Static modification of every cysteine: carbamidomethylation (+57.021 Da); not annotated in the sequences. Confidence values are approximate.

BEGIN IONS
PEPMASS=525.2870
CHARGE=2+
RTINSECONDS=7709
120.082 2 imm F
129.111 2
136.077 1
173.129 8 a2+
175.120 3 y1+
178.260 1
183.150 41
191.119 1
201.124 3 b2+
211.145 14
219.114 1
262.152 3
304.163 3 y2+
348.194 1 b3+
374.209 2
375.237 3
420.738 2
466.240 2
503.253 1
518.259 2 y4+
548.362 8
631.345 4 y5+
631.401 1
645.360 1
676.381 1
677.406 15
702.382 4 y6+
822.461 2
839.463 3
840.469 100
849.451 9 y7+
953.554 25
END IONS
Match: SIFALVDER - 90%
PTMs: none
Elemental formula: C47H76N12O15
Theoretical neutral mass: 1048.5553 Da
Precursor error: +3.9 ppm
Share of listed intensity explained: 15%
Residues the ladder does not order: S1-I2, V6-D7

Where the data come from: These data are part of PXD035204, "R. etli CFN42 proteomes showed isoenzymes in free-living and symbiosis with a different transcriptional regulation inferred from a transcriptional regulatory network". The sample material stems from Rhizobium etli CFN 42. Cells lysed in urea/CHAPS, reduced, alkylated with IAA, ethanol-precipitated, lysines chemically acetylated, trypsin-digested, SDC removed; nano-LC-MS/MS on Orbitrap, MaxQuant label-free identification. Sample conditions: strain: CFN42; material: bacteroids from root nodules; setting: symbiosis with Phaseolus vulgaris; time: 18 days post-inoculation. Digestion protease: trypsin. Spectra from LTQ, fragmentation method HCD.